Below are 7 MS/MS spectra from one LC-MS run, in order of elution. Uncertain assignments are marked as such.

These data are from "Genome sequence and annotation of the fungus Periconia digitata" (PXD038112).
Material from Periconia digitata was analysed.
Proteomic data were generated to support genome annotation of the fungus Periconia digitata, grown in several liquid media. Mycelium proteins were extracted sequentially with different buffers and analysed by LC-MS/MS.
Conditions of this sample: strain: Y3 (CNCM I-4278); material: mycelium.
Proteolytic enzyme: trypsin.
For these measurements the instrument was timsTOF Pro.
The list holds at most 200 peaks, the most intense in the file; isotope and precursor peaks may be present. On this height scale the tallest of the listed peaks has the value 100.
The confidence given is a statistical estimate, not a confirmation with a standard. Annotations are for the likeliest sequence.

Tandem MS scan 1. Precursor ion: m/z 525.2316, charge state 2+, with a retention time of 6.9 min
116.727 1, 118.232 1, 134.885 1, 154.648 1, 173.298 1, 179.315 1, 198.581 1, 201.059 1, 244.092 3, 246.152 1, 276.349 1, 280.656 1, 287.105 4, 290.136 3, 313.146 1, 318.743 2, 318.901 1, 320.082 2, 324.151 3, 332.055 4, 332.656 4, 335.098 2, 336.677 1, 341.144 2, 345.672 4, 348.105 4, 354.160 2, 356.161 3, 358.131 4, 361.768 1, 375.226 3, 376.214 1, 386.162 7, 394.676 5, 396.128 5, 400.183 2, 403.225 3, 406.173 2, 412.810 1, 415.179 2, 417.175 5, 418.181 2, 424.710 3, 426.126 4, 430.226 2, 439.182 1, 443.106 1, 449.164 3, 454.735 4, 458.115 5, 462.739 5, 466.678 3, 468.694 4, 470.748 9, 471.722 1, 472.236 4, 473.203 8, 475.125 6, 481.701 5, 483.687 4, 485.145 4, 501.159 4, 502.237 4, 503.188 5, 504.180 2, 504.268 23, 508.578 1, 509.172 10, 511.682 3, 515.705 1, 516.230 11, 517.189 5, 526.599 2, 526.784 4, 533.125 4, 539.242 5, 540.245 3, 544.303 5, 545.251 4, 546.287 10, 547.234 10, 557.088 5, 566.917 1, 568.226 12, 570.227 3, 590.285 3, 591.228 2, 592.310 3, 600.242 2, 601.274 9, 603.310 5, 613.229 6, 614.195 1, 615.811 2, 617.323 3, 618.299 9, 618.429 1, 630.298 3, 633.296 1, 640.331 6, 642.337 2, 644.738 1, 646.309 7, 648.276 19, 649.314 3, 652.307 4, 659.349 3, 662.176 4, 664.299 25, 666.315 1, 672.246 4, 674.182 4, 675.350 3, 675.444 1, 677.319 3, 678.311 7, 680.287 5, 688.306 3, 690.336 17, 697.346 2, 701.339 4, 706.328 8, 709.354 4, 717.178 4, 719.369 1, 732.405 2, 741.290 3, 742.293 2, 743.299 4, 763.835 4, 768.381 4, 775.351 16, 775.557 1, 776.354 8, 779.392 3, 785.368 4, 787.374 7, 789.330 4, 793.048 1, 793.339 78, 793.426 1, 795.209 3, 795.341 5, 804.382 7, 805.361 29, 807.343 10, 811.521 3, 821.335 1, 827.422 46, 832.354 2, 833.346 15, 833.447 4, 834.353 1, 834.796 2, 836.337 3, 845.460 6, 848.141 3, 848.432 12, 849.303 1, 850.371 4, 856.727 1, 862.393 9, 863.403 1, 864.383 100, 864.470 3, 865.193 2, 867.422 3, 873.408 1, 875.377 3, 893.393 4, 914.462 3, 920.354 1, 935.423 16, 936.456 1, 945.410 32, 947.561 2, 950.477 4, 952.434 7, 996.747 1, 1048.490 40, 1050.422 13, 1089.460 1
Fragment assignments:
375.226: y3 +SLR
504.268: y4 +E
664.299: y5 +C[Carbamidomethyl]
332.656: y5++
793.339: y6 +E
864.383: y7 +A
935.423: y8 +A
386.162: b4
646.309: y5-H2O
775.351: y6-H2O
516.230: precursor-H2O++
776.354: y6-H2O isotope
Proposed sequence: NAAEC[Carbamidomethyl]ESLR - likely
Observed mass: 1048.449 Da

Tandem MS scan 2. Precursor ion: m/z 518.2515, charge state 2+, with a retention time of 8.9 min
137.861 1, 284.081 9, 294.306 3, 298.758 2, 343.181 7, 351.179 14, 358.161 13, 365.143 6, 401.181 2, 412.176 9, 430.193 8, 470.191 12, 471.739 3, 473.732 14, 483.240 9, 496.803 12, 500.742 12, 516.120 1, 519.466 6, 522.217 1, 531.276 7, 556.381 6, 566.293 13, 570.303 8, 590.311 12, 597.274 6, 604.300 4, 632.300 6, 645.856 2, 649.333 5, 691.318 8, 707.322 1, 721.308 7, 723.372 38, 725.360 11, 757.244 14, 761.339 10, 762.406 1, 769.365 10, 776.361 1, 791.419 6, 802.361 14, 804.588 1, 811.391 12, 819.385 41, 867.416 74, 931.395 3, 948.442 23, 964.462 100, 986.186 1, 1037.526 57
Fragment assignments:
723.372: y6
867.416: y8 +GS
964.462: y9 +P
632.300: b7
761.339: b8 +E
473.732: y9-H2O++
365.143: int GSYG
Proposed sequence: APGSYGVEQK - possible
Observed mass: 1034.488 Da

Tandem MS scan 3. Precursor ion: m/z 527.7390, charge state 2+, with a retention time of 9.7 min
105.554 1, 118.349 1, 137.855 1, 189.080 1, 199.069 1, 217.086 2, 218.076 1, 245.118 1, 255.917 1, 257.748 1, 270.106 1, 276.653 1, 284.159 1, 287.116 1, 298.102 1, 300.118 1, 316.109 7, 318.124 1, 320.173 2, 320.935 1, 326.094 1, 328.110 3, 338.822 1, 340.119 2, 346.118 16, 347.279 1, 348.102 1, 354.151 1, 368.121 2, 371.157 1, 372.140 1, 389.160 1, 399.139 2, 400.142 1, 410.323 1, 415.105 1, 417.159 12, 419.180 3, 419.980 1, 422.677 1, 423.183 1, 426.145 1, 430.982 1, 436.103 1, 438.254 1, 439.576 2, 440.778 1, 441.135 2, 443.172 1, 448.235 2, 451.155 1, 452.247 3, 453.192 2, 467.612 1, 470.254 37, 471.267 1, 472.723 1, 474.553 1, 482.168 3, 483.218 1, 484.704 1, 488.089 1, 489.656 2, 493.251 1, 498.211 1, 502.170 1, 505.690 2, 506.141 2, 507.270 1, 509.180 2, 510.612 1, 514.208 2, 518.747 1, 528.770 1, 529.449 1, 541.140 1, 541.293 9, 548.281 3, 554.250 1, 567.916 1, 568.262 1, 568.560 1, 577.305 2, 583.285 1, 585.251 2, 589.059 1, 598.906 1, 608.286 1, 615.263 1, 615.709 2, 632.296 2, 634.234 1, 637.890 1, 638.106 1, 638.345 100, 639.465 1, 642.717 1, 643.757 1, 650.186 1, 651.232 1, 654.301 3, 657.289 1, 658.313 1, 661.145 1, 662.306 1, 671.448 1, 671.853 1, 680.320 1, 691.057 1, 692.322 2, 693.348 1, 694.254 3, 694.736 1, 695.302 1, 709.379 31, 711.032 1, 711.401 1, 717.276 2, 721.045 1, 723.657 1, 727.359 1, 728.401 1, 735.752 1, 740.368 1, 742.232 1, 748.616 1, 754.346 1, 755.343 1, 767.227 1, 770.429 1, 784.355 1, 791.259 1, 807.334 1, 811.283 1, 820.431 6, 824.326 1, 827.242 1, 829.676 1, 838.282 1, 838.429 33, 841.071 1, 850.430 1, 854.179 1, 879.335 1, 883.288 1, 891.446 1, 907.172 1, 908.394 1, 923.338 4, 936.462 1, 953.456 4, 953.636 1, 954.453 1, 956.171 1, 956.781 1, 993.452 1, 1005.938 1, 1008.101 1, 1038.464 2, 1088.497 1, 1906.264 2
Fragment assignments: nothing assigned
Proposed sequence: unassigned
Observed mass: 1053.463 Da
Some peaks fit a peptide that may have been co-isolated: TDEAPAPPEK [z=2] - b4 417.159, b6 585.251, y8 838.429, b9 908.394, y9 953.456

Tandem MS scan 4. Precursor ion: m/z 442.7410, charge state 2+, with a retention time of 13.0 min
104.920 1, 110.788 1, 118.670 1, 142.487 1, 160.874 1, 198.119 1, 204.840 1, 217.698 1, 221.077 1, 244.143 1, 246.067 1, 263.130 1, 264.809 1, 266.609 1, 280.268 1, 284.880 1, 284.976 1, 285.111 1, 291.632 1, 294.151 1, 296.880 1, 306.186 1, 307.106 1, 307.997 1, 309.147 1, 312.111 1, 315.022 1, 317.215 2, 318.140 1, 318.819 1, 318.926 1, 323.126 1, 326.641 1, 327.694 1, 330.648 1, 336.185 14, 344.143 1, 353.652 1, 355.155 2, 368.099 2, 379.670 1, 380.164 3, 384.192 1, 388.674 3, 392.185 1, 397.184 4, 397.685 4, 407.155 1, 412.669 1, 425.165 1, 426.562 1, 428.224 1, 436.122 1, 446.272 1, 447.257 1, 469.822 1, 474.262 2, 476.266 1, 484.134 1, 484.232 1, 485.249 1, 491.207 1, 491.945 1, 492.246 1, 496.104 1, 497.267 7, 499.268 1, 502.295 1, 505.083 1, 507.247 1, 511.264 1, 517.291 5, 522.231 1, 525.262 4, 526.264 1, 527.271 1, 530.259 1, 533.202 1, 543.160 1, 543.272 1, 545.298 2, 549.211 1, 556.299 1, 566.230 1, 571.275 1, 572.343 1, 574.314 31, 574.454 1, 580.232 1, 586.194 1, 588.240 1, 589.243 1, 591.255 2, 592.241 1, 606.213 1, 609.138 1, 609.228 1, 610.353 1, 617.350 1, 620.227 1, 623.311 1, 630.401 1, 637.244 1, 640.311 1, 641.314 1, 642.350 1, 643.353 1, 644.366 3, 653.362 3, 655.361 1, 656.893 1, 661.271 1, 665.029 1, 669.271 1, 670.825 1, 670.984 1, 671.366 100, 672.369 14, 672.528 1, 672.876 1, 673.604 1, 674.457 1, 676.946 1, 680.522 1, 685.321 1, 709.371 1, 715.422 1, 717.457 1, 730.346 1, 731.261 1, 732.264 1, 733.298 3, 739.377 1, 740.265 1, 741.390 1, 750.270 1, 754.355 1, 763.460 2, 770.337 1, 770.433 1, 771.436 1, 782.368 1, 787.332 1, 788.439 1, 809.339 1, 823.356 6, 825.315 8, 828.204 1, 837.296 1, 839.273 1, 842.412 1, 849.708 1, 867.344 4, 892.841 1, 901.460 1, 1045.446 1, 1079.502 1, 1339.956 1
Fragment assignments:
317.215: y3 +GLK
517.291: y5 +AE
574.314: y6 +G
671.366: y7 +P
336.185: y7++
770.433: y8 +V
556.299: y6-H2O
355.155: int PGAE
525.262: int PGAEGL
526.264: int PGAEGL isotope
672.369: y7 isotope
Proposed sequence: GGVPGAEGLK - probable
Explained intensity: 56% | Observed mass: 883.467 Da | Stretches of unproven order: A6-E7, G8-K10

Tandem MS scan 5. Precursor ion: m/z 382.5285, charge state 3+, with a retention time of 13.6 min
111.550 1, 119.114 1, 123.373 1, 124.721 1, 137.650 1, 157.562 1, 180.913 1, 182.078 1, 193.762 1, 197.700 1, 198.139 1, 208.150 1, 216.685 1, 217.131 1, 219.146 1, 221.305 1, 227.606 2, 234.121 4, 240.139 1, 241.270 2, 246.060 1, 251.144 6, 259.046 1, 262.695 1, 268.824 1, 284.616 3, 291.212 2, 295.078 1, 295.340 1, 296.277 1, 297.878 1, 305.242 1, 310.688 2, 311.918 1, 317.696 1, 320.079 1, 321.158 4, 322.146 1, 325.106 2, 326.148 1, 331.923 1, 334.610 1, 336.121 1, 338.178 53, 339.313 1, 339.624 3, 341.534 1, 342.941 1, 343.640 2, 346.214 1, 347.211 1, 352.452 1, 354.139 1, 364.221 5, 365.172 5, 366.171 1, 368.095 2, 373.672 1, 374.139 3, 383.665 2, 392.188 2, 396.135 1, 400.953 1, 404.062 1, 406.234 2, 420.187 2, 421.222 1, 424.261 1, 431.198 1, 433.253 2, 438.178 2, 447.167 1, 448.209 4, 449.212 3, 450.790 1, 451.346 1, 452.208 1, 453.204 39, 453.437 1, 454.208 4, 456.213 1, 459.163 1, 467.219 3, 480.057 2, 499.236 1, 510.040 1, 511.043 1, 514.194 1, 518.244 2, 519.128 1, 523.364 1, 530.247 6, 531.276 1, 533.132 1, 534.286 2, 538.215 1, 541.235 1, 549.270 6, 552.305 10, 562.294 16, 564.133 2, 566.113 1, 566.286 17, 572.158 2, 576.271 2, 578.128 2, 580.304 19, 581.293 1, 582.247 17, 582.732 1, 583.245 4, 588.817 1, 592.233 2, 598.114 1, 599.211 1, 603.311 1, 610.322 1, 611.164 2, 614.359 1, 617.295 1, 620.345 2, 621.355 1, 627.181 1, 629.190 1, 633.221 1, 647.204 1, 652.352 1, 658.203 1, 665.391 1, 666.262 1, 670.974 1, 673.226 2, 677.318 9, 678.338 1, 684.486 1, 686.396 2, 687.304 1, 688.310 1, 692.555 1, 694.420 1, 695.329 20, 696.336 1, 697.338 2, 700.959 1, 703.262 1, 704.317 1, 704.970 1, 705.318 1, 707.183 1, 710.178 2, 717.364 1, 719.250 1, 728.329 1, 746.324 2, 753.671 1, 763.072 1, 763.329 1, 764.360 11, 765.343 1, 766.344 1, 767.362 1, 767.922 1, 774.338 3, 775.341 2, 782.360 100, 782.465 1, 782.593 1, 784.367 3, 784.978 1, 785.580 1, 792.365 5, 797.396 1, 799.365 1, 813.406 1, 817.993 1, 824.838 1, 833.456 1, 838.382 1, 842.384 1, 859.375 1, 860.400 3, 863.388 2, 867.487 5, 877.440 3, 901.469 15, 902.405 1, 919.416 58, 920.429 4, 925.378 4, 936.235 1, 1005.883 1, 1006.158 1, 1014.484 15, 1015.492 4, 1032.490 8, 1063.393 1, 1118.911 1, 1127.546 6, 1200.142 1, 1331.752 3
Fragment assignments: nothing assigned
Proposed sequence: no peptide assigned
Observed mass: 1144.564 Da

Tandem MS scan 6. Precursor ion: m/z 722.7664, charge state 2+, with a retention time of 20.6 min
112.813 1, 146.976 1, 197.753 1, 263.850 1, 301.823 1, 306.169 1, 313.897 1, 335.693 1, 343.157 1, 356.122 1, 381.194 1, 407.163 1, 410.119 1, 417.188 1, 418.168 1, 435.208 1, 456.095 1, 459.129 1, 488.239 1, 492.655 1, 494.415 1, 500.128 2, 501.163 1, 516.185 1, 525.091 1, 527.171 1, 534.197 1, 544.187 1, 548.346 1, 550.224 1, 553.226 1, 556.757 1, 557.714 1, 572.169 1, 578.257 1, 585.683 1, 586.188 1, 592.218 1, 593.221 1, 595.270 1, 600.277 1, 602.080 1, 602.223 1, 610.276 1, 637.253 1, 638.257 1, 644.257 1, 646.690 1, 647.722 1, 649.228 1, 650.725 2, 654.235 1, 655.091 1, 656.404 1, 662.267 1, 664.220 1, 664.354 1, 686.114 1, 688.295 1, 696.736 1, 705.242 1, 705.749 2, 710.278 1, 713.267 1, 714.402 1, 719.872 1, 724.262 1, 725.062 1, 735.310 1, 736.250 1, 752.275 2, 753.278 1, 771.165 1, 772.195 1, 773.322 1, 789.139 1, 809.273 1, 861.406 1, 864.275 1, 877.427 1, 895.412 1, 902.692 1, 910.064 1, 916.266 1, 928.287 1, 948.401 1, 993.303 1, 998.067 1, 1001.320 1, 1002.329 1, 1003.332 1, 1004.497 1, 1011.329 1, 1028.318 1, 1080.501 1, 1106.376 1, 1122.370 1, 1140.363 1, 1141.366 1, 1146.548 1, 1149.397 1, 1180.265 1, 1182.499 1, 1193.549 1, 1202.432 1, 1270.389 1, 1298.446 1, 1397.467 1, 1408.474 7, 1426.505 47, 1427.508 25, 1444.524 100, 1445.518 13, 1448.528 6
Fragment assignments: nothing assigned
Proposed sequence: no confident match
Observed mass: 1443.518 Da

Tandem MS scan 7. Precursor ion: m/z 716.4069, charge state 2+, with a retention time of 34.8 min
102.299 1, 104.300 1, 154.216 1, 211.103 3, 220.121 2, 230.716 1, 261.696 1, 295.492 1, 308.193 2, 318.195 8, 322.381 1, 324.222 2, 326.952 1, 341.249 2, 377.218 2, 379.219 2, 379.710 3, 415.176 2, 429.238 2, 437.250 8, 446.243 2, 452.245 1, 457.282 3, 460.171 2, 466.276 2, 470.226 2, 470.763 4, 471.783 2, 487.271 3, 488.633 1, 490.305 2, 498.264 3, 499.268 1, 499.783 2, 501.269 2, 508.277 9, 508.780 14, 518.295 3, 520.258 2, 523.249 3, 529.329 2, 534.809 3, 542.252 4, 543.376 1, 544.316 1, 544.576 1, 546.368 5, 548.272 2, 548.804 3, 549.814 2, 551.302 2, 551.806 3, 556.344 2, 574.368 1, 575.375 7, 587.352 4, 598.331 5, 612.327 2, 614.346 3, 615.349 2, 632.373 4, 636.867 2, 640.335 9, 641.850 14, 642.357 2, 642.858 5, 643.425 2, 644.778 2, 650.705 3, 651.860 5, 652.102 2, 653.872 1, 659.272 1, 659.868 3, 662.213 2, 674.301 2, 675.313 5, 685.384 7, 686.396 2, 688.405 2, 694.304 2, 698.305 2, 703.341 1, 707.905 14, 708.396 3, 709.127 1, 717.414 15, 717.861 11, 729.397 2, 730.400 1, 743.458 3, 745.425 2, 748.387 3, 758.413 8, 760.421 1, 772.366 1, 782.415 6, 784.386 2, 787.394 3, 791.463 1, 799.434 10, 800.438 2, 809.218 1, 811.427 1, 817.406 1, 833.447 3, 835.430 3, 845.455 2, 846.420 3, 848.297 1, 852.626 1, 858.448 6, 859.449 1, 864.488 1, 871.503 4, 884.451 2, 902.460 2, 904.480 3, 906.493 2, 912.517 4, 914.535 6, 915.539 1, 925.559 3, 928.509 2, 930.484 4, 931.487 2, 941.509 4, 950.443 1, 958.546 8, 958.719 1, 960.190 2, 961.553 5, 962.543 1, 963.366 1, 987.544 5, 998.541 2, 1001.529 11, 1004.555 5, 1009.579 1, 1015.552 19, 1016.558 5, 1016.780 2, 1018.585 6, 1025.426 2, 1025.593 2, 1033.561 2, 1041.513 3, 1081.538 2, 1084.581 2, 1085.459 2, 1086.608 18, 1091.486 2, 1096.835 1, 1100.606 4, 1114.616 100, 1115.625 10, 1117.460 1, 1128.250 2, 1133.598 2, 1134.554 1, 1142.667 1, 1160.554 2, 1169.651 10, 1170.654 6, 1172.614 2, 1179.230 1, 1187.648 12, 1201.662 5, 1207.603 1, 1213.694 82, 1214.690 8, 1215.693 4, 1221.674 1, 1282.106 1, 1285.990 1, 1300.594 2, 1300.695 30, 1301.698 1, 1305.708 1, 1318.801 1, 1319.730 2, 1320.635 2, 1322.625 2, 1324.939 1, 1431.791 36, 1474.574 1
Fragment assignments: nothing assigned
Proposed sequence: no confident match
Observed mass: 1430.799 Da